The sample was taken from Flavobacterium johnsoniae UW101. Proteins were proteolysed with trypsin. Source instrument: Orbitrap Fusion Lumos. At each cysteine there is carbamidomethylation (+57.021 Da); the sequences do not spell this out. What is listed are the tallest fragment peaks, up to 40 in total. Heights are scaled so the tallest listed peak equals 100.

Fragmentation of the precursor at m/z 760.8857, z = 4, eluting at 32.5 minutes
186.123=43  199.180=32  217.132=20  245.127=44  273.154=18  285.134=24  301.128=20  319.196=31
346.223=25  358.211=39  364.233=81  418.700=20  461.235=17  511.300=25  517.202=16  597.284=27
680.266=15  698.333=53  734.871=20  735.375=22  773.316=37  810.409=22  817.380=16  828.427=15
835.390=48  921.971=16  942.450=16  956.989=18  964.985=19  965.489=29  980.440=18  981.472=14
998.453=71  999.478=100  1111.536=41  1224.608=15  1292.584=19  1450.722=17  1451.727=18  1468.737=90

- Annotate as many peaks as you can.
  186.123 (internal GK), 199.180 (a2), 217.132 (internal PF-CO), 245.127 (internal PF), 273.154 (internal SGK), 285.134 (internal HF), 301.128 (internal YH), 319.196 (y3), 346.223 (b3-H2O), 358.211 (internal PFI), 364.233 (b3), 511.300 (b4), 517.202 (internal HTYD), 597.284 (y5), 698.333 (y6), 734.871 (y12++), 735.375 (y12++ 13C), 810.409 (b7-H2O), 817.380 (y7-H2O), 828.427 (b7), 835.390 (y7), 956.989 (b18-NH3++), 964.985 (y17++), 965.489 (y17++ 13C), 980.440 (y8-H2O), 981.472 (b9-H2O), 998.453 (y8), 999.478 (b9), 1111.536 (y9), 1224.608 (y10), 1450.722 (y12-H2O), 1451.727 (y12-H2O 13C), 1468.737 (y12)

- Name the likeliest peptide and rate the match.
  1. LIHFSETNGLSTSGKPFIIYHTYDTAK, near certain, 99%

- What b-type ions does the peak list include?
  b3, b4, b7 and b9.